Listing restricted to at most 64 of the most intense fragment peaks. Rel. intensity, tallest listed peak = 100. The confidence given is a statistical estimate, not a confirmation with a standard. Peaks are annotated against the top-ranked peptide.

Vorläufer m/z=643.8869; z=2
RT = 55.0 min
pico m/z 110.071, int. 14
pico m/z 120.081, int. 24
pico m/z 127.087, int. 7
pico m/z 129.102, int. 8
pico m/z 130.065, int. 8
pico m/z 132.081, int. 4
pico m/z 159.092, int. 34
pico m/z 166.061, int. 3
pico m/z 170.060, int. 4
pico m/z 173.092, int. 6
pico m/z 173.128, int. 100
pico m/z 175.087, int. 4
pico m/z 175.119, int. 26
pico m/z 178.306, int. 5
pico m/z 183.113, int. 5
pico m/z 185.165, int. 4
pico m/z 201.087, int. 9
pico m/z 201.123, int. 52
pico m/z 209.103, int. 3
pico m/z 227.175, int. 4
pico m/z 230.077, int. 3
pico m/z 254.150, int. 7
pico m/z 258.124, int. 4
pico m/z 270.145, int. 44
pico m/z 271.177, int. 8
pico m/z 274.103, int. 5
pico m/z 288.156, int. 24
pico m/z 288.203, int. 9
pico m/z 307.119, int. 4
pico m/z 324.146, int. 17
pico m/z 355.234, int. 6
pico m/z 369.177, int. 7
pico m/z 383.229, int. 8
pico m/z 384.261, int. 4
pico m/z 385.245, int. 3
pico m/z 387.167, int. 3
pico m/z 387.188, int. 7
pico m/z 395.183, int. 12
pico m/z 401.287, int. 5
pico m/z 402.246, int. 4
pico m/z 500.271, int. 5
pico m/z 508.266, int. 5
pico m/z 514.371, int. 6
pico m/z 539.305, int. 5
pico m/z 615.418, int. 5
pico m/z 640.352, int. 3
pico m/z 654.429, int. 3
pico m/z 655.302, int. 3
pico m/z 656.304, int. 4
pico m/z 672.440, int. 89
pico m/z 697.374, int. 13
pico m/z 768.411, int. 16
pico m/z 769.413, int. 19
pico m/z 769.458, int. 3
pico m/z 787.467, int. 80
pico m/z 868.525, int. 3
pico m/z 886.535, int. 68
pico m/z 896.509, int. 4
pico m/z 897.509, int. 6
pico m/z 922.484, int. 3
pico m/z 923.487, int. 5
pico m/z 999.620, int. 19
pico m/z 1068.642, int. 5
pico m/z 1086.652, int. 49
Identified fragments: 175.12: y1 +R, 288.20: y2 +L, 401.29: y3 +I, 514.37: y4 +L, 615.42: y5 +T, 672.44: y6 +G, 787.47: y7 +D, 886.54: y8 +V, 999.62: y9 +L, 1086.65: y10 +S, 201.12: b2 +SL, 288.16: b3 +S, 271.18: y2-NH3, 384.26: y3-NH3, 654.43: y6-H2O, 769.46: y7-H2O, 868.53: y8-H2O, 1068.64: y10-H2O, 183.11: b2-H2O, 270.15: b3-H2O, 383.23: b4-H2O, 173.13: a2, 227.18: internal LI, 274.10: internal DGT, 385.25: internal GTLI, 387.19: internal DGTL
Possible peptides:
  SLSLVDGTLILR | confident, 99%
Error: -1.0 ppm | Share of listed intensity explained: 68% | From protein: Laminin subunit alpha (O3P69_010835, A0AAW0TGI6) | Residues: 3120-3131 | Measured neutral mass: 1285.759 Da | Specificity: one end was not made by the enzyme | Residues the ladder does not order: S1-L2

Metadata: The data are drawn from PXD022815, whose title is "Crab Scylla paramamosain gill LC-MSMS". The sample originates from Scylla paramamosain. Proteins were proteolysed with trypsin. Instrument and fragmentation method: Orbitrap Fusion Lumos, HCD.